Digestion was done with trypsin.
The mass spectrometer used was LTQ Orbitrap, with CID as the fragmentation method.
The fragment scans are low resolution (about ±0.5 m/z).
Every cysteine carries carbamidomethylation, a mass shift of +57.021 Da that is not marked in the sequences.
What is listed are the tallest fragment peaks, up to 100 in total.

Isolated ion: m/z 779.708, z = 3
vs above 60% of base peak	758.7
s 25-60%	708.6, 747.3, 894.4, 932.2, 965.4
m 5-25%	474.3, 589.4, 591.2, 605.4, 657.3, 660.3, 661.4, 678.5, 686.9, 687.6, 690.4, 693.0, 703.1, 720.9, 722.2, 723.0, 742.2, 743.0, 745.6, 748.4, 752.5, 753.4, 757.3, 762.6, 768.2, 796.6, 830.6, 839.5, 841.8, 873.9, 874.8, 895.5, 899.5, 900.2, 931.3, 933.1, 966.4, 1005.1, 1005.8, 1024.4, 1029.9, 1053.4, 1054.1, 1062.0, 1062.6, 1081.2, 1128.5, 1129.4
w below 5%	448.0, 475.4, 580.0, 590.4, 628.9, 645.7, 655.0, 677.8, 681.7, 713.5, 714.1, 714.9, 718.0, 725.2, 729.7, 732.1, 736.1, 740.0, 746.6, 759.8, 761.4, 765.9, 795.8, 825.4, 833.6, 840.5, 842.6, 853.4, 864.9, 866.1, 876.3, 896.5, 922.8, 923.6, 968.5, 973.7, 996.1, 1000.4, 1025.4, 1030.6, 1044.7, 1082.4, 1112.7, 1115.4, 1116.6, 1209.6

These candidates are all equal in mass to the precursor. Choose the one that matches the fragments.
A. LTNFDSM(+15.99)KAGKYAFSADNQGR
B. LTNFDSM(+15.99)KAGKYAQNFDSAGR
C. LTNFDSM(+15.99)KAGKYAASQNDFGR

A = LTNFDSM(+15.99)KAGKYAFSADNQGR. How many b and y ions match? 32 for A, 26 for B and 27 for C.

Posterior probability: 99%
Peak annotations:
474.3,y4
475.4,y4 13C
589.4,y5
590.4,y5 13C
591.2,b5
605.4,b11++
657.3,y12++
660.3,y6
686.9,b12++
708.6,y19+++
742.2,y20+++
747.3,y7
748.4,y7 13C
825.4,b7
873.9,y16++
874.8,b16++
894.4,y8
895.5,y8 13C
931.3,y17++
965.4,y9
966.4,y9 13C
1005.1,y18++
1062.0,y19++
1128.5,y10
1129.4,y10 13C
1209.6,b11